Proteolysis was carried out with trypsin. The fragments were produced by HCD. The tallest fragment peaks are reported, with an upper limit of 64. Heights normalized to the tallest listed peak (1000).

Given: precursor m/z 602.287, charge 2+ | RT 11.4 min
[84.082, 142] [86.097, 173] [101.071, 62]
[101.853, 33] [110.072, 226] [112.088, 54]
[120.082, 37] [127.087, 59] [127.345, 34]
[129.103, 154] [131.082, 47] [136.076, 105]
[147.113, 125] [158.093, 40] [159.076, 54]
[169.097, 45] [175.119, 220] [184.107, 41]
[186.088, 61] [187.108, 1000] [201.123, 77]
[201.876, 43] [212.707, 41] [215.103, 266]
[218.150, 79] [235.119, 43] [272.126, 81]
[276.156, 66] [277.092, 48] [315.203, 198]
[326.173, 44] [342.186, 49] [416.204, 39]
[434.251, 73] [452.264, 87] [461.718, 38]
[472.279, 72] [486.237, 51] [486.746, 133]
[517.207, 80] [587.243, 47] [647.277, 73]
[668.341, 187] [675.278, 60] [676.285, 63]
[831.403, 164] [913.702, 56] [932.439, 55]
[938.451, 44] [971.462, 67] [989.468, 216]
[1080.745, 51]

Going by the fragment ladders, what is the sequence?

The precursor at m/z 602.287, charge 2+, has a neutral mass of 1202.559 Da.

Beginning at water plus a proton (19.018), read the y ions from the C-terminus:
y1 147.113: +128.095 = K
y2 218.150: +71.037 = A
y3 315.203: +97.053 = P
y4 452.264: +137.061 = H
y6 668.341: +216.077 = a gap that could be D + T, or E + S
y7 831.403: +163.062 = Y
y8 932.439: +101.036 = T
y9 989.468: +57.029 = G
From the last y ion to the whole peptide (MH+): 214.10 = a gap that could be D + V

Take a proton (1.007) as the start and read the b series from the N-terminus:
b2 215.103: +214.096 = a gap that could be D + V
b3 272.126: +57.023 = G

So far the sequence reads {214.096}GTY{216.077}HPAK, with masses in place of the unread parts.

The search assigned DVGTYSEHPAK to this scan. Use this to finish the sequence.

214.096 = DV (calculated 214.095)
216.077 = SE (calculated 216.075)
Peptide mass: 1202.557 Da (calculated).

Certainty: 0.99
Explained peaks: 187.108: a2, 215.103: b2, 110.072: imm H, 989.468: y9, 315.203: y3, 668.341: y6, 831.403: y7, 129.103: y1-H2O, 84.082: imm K-NH3, 147.113: y1, 136.076: imm Y, 452.264: y4, 272.126: b3, 517.207: YSEH internal, 218.150: y2, 201.123: y2-NH3, 434.251: y4-H2O, 971.462: y9-H2O, 932.439: y8, 159.076: GT internal, 486.237: y9-H2O²⁺, 131.082: GT-CO internal, 169.097: PA internal, 235.119: HP internal, 416.204: y7²⁺